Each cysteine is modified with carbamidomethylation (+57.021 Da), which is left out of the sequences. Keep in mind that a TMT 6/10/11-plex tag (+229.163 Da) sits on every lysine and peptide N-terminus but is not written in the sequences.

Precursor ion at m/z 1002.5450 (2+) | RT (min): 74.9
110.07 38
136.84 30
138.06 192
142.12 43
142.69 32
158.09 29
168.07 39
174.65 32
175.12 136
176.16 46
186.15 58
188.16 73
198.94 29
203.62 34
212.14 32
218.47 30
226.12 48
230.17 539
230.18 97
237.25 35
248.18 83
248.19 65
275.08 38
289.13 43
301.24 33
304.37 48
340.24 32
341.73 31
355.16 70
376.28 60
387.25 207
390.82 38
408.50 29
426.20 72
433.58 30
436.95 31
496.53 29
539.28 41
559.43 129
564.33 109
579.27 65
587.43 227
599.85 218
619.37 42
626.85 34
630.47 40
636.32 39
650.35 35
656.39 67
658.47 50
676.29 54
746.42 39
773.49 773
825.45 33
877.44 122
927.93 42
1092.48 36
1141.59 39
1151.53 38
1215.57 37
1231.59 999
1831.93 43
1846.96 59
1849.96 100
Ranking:
1. KADPQEAINCLMR (confident, 99%)
Formula: C79[13C]8H148N22[15N]2O25S2; Calculated monoisotopic mass: 2003.0698 Da; Precursor mass error: +2.8 ppm; From protein: Alpha-soluble NSF attachment protein (NAPA, P54920); Location: 94-106; Species: Homo sapiens; Measured neutral mass: 2003.075 Da; Residues the ladder does not order: P4-E6, C10-M12
Labelled peaks: y1 +R 175.12; y4 +CLM 579.27; y7 +AIN 877.44; y10 +PQE 1231.59; b1 +K 587.43; b2 +A 658.47; b3 +D 773.49; b6++ +PQE 564.33; b7++ +A 599.85; b8++ +I 656.39; y1-NH3 158.09; y2-NH3 289.13; y5-NH3 676.29; a1 559.43; a2 630.47; PQ internal 226.12; NC internal 275.08; PQE internal 355.16; PQEA internal 426.20; PQEAI internal 539.28; intact tag 230.17

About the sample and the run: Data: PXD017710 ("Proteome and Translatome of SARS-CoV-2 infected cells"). Species: Homo sapiens. Enzyme: trypsin. The fragmentation method was HCD, and the measurements were made on Q Exactive HF.